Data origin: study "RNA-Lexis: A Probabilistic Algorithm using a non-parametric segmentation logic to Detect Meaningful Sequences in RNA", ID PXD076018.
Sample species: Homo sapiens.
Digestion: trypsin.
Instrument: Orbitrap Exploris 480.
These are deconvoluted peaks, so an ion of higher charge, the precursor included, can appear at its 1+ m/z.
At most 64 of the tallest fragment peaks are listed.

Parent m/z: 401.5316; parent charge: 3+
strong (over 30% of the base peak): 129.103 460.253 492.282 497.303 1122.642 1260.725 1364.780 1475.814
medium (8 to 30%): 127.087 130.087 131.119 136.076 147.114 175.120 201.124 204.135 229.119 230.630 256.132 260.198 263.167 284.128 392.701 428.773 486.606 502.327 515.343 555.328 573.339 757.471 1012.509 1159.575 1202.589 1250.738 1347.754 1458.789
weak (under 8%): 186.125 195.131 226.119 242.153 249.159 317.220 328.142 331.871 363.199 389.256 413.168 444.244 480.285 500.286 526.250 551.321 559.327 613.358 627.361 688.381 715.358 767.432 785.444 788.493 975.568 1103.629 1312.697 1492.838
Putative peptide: (+43.01)-FHVEEEGKGK
Est. probability: 40%
Could also be: none
Matched peaks: [(147.114, "y1"), (204.135, "y2"), (389.256, "y4"), (195.131, "y4++"), (1012.509, "y9"), (328.142, "b2"), (129.103, "y1-H2O"), (130.087, "y1-NH3"), (186.125, "y2-H2O"), (500.286, "y5-H2O"), (1202.589, "p")]